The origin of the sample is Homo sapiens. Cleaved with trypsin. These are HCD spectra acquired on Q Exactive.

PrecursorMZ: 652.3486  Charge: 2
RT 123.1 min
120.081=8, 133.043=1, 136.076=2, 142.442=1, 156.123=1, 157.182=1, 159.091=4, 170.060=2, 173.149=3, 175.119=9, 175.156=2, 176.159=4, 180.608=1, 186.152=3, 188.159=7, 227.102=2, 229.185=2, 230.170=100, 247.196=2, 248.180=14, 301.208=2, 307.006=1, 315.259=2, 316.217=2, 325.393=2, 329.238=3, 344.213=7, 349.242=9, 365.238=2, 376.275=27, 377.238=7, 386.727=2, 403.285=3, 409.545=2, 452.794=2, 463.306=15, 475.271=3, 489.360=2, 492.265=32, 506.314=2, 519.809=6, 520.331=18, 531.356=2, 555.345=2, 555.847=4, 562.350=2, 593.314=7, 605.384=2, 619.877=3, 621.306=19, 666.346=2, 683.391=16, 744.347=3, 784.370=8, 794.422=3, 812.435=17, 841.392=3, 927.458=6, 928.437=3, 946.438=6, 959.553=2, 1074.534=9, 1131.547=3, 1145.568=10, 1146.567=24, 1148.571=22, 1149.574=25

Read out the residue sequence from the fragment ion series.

Precursor at m/z 652.3486 and 2+, hence neutral mass 1302.683 Da.

y-ion series, C-terminus onward, starting at 19.018 (water plus a proton):
y1 376.275: +357.257 = K(+229.16)
y2 463.306: +87.031 = S
y3 520.331: +57.025 = G
y4 683.391: +163.060 = Y
y5 812.435: +129.044 = E
y6 927.458: +115.023 = D
Gap from the last y ion to MH+: 376.23 = F with the terminal +229.16

b series, read from the N-terminus, starting from a proton (1.007):
b1 377.238: +376.231 = F with the terminal +229.16
b2 492.265: +115.027 = D
b3 621.306: +129.041 = E
b4 784.370: +163.064 = Y
b5 841.392: +57.022 = G
The gap from the last b ion to the whole peptide (MH+, less water) is 444.29, which corresponds to a mass that would fit K(+229.16) + S

[+229.1629]-FDEYGSK[+229.1629] is the matched peptide, and its calculated mass is 1302.686 Da.

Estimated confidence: 99%
Fragment annotation: immonium F at 120.081 | immonium Y at 136.076 | whole tag at 230.170 | a1 at 349.242 | y1 at 376.275 | b1 at 377.238 | y2 at 463.306 | b2 at 492.265 | y3 at 520.331 | a3 at 593.314 | b3 at 621.306 | y4 at 683.391 | b4 at 784.370 | y5-H2O at 794.422 | y5 at 812.435 | b5 at 841.392 | y6 at 927.458